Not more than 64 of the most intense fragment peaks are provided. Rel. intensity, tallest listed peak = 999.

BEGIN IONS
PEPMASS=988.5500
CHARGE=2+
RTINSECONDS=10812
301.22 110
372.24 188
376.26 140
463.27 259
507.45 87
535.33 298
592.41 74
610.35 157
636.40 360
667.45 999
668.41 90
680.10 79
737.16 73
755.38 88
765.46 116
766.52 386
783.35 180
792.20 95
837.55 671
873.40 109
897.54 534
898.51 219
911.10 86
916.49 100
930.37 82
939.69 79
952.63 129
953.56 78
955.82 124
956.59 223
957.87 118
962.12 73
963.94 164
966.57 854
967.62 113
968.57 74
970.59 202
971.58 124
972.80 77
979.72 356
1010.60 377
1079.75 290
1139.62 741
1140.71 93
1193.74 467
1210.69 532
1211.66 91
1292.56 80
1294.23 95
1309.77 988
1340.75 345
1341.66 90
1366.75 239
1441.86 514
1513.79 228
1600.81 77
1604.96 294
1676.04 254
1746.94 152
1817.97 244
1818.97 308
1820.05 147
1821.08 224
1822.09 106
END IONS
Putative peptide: (+229.16)-AAYTFNIEAVGFSK(+229.16) (high, 99%)
Elemental formula: C87[13C]8H144N18[15N]2O25; Intensity explained: 78%; Backbone bonds with an ion: 13 of 13; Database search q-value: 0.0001; Protein: DNA-directed RNA polymerase III subunit RPC7 (POLR3G, O15318); Residues the ladder does not order: none
Fragment matches:
  376.26 y1
  463.27 y2
  610.35 y3
  667.45 y4
  766.52 y5
  837.55 y6
  966.57 y7
  1079.75 y8
  1193.74 y9
  1340.75 y10
  1441.86 y11
  1604.96 y12
  1676.04 y13
  301.22 b1
  372.24 b2
  535.33 b3
  636.40 b4
  783.35 b5
  897.54 b6
  1010.60 b7
  1139.62 b8
  1210.69 b9
  1309.77 b10
  1366.75 b11
  1513.79 b12
  1600.81 b13
  592.41 y3-H2O
  765.46 b5-H2O
  507.45 a3
  755.38 a5
  979.72 parent-H2O^2+
  668.41 y4 M+1
  898.51 b6 M+1
  967.62 y7 M+1
  1140.71 b8 M+1
  1211.66 b9 M+1
  1341.66 y10 M+1

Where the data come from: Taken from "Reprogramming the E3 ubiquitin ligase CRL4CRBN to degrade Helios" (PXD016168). Source species: Homo sapiens. The sample: run type: fraction series; strain: Jurkat; material: cells; health: T-cell acute lymphoblastic leukemia cell line; time: 4 hours; tmt channels: vehicle (DMSO) x3, ALV1 1 µM, ALV2 1 µM; fraction: 10. Peptides were generated by digestion with trypsin. Recorded with CID fragmentation (instrument: Orbitrap Fusion Lumos). MS2 resolution: low (0.5 m/z tolerance).